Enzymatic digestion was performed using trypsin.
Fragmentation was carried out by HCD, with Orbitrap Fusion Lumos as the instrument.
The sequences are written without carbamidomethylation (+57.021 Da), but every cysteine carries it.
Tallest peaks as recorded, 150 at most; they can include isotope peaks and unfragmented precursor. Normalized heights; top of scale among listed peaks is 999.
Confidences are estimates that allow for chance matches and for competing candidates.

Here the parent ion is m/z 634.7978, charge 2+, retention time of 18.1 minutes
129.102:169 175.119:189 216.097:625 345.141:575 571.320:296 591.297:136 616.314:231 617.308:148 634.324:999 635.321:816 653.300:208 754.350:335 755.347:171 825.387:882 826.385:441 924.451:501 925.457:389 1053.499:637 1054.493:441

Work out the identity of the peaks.
175.119 (y1); 653.300 (y5); 754.350 (y6); 825.387 (y7); 924.451 (y8); 1053.499 (y9); 216.097 (b2); 345.141 (b3); 755.347 (y6 isotope); 826.385 (y7 isotope); 925.457 (y8 isotope)

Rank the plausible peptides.
1. SQEVATNSNYR (0.99)

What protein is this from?
Nebulin (Neb, A0A571BF58), residues 1635 to 1645.

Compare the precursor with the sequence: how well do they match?
theoretical_mz=634.7969; error=+1.4 ppm.

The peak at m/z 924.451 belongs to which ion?
m/z 924.451 = y8; the last 8 residues (VATNSNYR), charge 1+.

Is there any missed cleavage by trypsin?
It has none.